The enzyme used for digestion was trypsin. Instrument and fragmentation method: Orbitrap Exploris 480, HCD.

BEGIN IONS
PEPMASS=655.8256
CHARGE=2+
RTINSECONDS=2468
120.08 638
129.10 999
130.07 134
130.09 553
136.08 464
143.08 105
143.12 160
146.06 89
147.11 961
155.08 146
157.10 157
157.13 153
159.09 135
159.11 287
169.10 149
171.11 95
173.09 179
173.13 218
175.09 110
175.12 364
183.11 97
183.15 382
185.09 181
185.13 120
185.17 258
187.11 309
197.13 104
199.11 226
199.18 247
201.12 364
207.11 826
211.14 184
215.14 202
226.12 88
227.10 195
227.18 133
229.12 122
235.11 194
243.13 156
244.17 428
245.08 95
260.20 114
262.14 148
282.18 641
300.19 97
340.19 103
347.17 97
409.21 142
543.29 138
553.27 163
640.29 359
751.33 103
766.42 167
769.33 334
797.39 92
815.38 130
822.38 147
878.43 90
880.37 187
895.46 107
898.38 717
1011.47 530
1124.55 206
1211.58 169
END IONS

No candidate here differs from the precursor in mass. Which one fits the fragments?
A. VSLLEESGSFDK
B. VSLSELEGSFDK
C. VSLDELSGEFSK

Option A.

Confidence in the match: near certain, 99%
Peak annotations:
* 147.11 = y(1)
* 262.14 = y(2)
* 409.21 = y(3)
* 553.27 = y(5)
* 640.29 = y(6)
* 769.33 = y(7)
* 898.38 = y(8)
* 1011.47 = y(9)
* 1124.55 = y(10)
* 1211.58 = y(11)
* 187.11 = b(2)
* 300.19 = b(3)
* 129.10 = y(1)-H2O
* 130.09 = y(1)-NH3
* 751.33 = y(7)-H2O
* 880.37 = y(8)-H2O
* 169.10 = b(2)-H2O
* 282.18 = b(3)-H2O
* 159.11 = a(2)
* 173.13 = internal-SL-CO
* 183.11 = internal-SL-H2O
* 199.18 = internal-LL-CO
* 201.12 = internal-SL
* 207.11 = internal-SF-CO
* 215.14 = internal-LE-CO
* 227.18 = internal-LL
* 235.11 = internal-SF
* 243.13 = internal-LE
* 120.08 = Imm-F